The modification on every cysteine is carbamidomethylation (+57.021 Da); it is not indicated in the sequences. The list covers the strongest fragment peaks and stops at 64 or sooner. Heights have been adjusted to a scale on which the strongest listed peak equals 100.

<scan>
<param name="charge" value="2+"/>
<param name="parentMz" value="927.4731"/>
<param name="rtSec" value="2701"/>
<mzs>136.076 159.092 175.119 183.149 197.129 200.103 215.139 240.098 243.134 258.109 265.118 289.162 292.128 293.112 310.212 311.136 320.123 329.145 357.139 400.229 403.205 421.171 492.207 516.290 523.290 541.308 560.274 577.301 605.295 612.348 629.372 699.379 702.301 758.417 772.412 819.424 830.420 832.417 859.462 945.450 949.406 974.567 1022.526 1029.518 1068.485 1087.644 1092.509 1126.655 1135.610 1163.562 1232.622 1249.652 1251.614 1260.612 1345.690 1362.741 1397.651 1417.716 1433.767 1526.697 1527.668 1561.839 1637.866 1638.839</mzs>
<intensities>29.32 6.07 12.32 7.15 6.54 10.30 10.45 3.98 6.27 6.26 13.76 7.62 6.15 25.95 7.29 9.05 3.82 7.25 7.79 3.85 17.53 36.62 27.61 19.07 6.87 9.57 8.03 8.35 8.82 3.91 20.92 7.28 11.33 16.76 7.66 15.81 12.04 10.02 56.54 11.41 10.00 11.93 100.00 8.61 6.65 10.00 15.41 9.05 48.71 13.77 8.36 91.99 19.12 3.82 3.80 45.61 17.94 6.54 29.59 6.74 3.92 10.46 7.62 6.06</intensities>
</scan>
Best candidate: YEQALNLYTELLNNR (confidence 99%)
PTMs: none | Chemical formula: C82H128N22O27 | Share of listed intensity explained: 72% | Cleavages seen: 13 of 14 | Species: Homo sapiens | Neutral mass: 1852.932 Da | Order taken from the database: Y1-E2
Peak annotations: [(136.076, "immonium Y"), (175.119, "y1"), (200.103, "internal QA"), (215.139, "internal EL-CO"), (240.098, "internal EQ-H2O"), (243.134, "internal EL"), (258.109, "internal EQ"), (265.118, "a2"), (289.162, "y2"), (293.112, "b2"), (311.136, "internal EQA-H2O"), (329.145, "internal EQA"), (403.205, "y3"), (421.171, "b3"), (492.207, "b4"), (516.290, "y4"), (577.301, "a5"), (605.295, "b5"), (612.348, "y5-NH3"), (629.372, "y5"), (702.301, "b6-NH3"), (758.417, "y6"), (772.412, "y13-H2O++"), (832.417, "b7"), (859.462, "y7"), (1022.526, "y8"), (1135.610, "y9"), (1232.622, "y10-NH3"), (1249.652, "y10"), (1362.741, "y11"), (1433.767, "y12"), (1561.839, "y13")]

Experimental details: Species: Homo sapiens. Experimental condition: run type: fraction series; strain: Hep3B; material: cells; health: hepatocellular carcinoma; method: Q Exactive, data-dependent LC-MS/MS; fraction: fraction 14. Method used for fragmentation: HCD.